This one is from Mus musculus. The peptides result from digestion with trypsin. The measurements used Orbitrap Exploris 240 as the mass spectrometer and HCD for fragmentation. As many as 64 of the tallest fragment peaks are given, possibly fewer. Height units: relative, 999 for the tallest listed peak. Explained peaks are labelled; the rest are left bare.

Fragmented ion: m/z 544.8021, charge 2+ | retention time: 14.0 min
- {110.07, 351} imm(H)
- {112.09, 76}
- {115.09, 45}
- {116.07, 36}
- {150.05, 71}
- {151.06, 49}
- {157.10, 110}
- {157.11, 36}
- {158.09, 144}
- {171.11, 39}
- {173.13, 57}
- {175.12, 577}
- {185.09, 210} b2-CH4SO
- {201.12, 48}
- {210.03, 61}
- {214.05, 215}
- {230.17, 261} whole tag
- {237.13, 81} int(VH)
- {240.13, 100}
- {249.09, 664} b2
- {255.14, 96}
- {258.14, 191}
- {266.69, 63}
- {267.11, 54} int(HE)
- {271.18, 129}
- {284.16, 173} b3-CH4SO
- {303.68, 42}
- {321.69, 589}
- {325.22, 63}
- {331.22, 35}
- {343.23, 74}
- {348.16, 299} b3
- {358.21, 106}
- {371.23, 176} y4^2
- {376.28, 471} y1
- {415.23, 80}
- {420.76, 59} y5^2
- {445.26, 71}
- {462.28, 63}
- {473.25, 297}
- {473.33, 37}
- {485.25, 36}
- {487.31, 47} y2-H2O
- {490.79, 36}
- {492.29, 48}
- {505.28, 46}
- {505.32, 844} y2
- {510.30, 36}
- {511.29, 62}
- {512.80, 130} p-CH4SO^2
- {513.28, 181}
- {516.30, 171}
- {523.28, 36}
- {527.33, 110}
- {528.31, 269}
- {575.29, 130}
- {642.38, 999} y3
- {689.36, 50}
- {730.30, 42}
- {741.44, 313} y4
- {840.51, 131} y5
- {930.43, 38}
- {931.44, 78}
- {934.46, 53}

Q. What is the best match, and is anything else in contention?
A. TM(+15.99)VVHEK(+229.16) [firm, 99%]